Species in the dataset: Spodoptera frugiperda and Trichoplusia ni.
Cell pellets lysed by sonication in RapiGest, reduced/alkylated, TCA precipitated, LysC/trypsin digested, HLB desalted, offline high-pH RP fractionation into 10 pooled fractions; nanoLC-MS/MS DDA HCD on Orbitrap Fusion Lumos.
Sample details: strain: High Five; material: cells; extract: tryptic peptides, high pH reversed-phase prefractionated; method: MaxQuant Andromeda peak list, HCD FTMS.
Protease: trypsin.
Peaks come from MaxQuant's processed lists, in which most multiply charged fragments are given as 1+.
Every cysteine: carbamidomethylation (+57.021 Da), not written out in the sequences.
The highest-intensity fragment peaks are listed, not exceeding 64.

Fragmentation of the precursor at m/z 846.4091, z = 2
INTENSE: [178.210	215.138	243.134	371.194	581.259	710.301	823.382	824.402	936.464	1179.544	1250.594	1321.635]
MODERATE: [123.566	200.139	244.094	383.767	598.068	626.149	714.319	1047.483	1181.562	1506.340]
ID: IEQAANEIIEW(+31.99)ESK
Certainty: good
Formula: C73H114N18O28 | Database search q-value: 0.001 | Source protein: Sorting nexin-2 isoform X1 (LOC113504885, A0A7E5WRC0) | Protein positions: 391-404
Peak labels: 215.138 (a2) | 243.134 (b2) | 244.094 (internal-NE) | 371.194 (b3) | 581.259 (y4) | 710.301 (y5) | 823.382 (y6) | 936.464 (y7) | 1047.483 (y8-H2O) | 1179.544 (y9) | 1250.594 (y10) | 1321.635 (y11)